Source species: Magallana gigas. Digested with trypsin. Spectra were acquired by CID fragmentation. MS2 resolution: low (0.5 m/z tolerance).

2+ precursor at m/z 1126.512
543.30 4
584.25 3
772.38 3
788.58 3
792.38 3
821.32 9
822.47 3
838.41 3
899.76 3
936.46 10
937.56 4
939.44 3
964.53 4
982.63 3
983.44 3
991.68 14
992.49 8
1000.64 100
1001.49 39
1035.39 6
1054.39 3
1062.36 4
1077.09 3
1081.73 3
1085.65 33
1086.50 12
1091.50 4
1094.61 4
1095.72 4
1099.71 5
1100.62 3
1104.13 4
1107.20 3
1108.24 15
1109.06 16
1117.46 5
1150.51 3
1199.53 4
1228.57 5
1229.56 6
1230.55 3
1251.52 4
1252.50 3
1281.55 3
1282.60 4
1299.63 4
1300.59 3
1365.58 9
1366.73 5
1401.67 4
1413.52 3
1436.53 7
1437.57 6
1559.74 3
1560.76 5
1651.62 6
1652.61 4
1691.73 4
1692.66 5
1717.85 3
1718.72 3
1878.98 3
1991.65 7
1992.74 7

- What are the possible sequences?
  QPVEM[Oxidation]GTQNTDVDYDWIPK - 99%

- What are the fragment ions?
  m/z 543.30: y4
m/z 584.25: b5-NH3
m/z 821.32: y6
m/z 822.47: y6+i
m/z 936.46: y7
m/z 937.56: y7+i
m/z 964.53: y16^2
m/z 1035.39: y8
m/z 1117.46: precursor-H2O^2
m/z 1150.51: y9
m/z 1199.53: b11-H2O
m/z 1251.52: y10
m/z 1252.50: y10+i
m/z 1299.63: b12-NH3
m/z 1300.59: b12-NH3+i
m/z 1365.58: y11
m/z 1366.73: y11+i
m/z 1413.52: b13-H2O
m/z 1651.62: y14
m/z 1652.61: y14+i
m/z 1691.73: b15-H2O
m/z 1991.65: b17-NH3
m/z 1992.74: b17-NH3+i

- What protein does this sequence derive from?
  Translocon-associated protein subunit alpha (A0A8W8JT40), residues 250 to 268; it is shared, with other genes numbering 4.